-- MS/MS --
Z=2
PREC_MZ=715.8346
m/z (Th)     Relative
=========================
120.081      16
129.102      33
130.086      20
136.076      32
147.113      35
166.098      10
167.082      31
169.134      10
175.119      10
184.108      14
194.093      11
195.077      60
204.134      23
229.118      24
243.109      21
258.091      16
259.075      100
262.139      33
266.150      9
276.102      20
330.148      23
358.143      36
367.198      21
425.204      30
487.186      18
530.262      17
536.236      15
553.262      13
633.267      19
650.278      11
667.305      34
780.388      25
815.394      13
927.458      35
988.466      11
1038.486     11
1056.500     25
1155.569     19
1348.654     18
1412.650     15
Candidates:
1. QM[+15.9949]VEFLNQYDK (0.99)
Bond coverage: 9 of 10
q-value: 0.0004
Measured neutral mass: 1429.655 Da
Marked peaks:
* 147.113 = y1 +K
* 262.139 = y2 +D
* 425.204 = y3 +Y
* 553.262 = y4 +Q
* 667.305 = y5 +N
* 780.388 = y6 +L
* 927.458 = y7 +F
* 1056.500 = y8 +E
* 1155.569 = y9 +V
* 276.102 = b2 +QM[+15.9949]
* 129.102 = y1-H2O
* 130.086 = y1-NH3
* 536.236 = y4-NH3
* 650.278 = y5-NH3
* 1038.486 = y8-H2O
* 258.091 = b2-H2O
* 259.075 = b2-NH3
* 358.143 = b3-NH3
* 487.186 = b4-NH3
* 633.267 = b5-H2O
* 229.118 = int. VE
* 243.109 = int. NQ
* 120.081 = imm(F)
* 136.076 = imm(Y)

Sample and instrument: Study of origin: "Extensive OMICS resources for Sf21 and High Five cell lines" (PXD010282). Species listed for the study: Spodoptera frugiperda and Trichoplusia ni. Experimental condition: strain: Sf21; material: cells; extract: tryptic peptides, high pH reversed-phase prefractionated; method: MaxQuant Andromeda peak list, HCD FTMS. Proteins were proteolysed with trypsin. Fragments with a clear isotope pattern were recalculated as singly charged ions.